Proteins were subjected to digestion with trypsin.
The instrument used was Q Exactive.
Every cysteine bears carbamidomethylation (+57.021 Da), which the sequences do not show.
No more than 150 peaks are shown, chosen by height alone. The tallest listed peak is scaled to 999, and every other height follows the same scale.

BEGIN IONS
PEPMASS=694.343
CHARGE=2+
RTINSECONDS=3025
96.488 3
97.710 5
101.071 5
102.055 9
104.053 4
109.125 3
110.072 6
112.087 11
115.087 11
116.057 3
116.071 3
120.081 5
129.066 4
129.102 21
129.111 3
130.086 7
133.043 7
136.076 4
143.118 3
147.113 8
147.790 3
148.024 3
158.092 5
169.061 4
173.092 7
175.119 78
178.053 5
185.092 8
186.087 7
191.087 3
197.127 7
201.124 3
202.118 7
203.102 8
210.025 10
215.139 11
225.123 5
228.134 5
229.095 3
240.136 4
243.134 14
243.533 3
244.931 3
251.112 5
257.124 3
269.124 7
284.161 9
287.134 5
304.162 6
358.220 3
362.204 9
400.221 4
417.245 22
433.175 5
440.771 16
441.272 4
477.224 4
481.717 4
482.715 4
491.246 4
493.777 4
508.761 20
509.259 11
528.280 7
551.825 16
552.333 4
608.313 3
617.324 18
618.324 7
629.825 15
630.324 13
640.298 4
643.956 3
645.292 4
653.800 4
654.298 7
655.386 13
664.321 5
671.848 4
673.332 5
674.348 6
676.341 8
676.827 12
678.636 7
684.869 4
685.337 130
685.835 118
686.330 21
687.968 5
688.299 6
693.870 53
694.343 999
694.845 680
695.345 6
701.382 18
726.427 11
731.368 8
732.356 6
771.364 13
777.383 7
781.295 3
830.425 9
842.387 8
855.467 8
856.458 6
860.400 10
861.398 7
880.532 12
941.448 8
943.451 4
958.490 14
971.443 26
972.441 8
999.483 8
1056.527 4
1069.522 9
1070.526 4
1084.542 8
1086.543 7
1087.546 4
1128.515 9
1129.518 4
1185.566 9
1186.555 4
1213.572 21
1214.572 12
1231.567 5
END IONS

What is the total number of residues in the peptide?
Its length is 11 residues.

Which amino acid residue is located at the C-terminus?
Residue: arginine (R).

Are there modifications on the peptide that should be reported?
Yes. On the peptide: deamidation on Q1.

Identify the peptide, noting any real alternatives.
1) Q[Deamidated]LERENAELER, 99%

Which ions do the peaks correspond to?
694.343	parent++
694.845	parent++ isotope
685.337	parent-H2O++
685.835	parent-H2O++ isotope
175.119	y1
971.443	b8
417.245	y3
1213.572	b10
508.761	y8++
617.324	y5
629.825	y10++
243.134	b2
630.324	y10++ isotope
771.364	b6
1214.572	b10 isotope
509.259	y8++ isotope
215.139	a2
112.087	imm R-NH3
860.400	y7
1128.515	y9-NH3
102.055	a1
731.368	y6
1084.542	b9
999.483	y8-NH3
972.441	b8 isotope
186.087	internal-NA
618.324	y5 isotope
861.398	y7 isotope
528.280	b4
304.162	y2
695.345	parent++ 2nd isotope
158.092	y1-NH3
287.134	y2-NH3
225.123	b2-H2O
943.451	a8
640.298	b5-NH3
477.224	b8-H2O++
400.221	y3-NH3
1129.518	y9-NH3 isotope
1056.527	a9

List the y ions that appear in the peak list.
y1, y2, y3, y5, y6, y7, y8 and y10.

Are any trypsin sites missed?
1 altogether: after R4.